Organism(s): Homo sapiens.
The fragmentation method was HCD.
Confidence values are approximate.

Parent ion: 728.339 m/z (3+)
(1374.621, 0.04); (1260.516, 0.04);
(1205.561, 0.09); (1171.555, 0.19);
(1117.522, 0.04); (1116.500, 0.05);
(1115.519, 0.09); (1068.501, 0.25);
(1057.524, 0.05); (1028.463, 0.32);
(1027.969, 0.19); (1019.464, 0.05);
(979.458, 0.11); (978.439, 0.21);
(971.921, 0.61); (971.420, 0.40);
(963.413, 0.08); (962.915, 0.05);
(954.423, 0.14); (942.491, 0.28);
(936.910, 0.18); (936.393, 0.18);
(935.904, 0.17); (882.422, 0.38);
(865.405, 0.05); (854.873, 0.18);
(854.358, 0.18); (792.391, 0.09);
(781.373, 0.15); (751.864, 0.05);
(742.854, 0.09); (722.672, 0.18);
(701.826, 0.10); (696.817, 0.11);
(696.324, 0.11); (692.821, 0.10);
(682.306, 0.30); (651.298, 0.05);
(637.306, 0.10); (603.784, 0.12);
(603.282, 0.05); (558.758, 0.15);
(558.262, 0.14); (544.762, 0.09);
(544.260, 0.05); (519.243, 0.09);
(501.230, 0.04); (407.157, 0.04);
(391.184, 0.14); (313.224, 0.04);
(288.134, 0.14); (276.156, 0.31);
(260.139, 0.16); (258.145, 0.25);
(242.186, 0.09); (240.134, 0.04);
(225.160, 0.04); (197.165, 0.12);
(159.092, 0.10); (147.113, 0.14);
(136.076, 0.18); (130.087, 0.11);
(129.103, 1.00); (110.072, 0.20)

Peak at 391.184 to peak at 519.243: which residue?
Measured gap 128.059 versus residue mass 128.059: a match to glutamine (Q).

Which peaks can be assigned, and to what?
y1 147.113 | y2 276.156 | y3 391.184 | y4 519.243 | y5 682.306 | y6 781.373 | y7 882.422 | y8 1068.501 | y9 1205.561 | y9^2 603.282 | y11^2 696.324 | y14^2 854.358 | y15^2 935.904 | y16^2 971.420 | y17^2 1027.969 | b2 242.186 | b3 313.224 | b7 792.391 | b10 1115.519 | b10^2 558.262 | b11^2 651.298 | b12^2 701.826 | b16^2 954.423 | y1-H2O 129.103 | y1-NH3 130.087 | y2-H2O 258.145 | y4-H2O 501.230 | y7-NH3 865.405 | y16-NH3^2 962.915 | b2-NH3 225.160 | b12-H2O^2 692.821 | b13-NH3^2 742.854 | precursor-NH3^3 722.672 | int WT-CO 260.139 | int WT 288.134 | int YQD 407.157 | H immonium 110.072 | Y immonium 136.076 | W immonium 159.092 | y16-NH3^2 isotope 963.413 | y16^2 isotope 971.921 | y17^2 isotope 1028.463

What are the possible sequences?
KLAYSNDGEHWTVYQDEK (prob. 0.99)

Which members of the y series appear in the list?
y1, y2, y3, y4, y5, y6, y7, y8, y9, y11, y14, y15, y16 and y17.

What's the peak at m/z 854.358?
m/z 854.358 corresponds to y14^2, i.e. the last 14 residues (SNDGEHWTVYQDEK), charge 2+.

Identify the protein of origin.
EGF-like repeat and discoidin I-like domain-containing protein 3 (EDIL3, O43854), residues 409 to 426.

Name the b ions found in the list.
b2, b3, b7, b10, b11, b12 and b16.